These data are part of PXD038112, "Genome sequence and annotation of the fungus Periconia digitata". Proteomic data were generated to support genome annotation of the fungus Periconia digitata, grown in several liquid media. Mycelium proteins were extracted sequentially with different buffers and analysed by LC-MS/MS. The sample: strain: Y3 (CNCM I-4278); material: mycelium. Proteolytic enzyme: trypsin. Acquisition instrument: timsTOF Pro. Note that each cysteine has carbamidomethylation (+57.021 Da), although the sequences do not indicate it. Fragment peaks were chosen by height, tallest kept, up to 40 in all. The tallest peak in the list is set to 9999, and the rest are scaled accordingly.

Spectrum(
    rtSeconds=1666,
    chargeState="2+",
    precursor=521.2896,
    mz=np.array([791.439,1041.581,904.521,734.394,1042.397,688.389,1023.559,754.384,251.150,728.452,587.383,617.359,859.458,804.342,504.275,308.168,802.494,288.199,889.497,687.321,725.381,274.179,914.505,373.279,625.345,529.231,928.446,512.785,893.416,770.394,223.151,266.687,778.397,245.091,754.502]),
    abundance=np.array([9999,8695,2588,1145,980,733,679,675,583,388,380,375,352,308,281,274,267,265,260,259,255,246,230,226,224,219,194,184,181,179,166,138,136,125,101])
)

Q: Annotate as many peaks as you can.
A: 288.199 is y2 +LR; 791.439 is y7; 904.521 is y8 +L; 251.150 is b2 +HL; 308.168 is b3 +G; 625.345 is b6 +GLF; 754.384 is b7 +E; 223.151 is a2; 512.785 is parent-NH3 2+; 1041.581 is parent

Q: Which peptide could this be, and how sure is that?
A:
* HLGGLFELR	firm

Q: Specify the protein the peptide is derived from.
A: NIPSNAP domain-containing protein (PDIGIT_LOCUS9919, A0A9W4XM99), residues 234 to 242.

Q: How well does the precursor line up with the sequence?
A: Error -11.6 ppm vs. calculated m/z 521.2956.

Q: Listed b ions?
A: b2, b3, b6 and b7.

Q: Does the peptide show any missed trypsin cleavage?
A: The peptide contains none.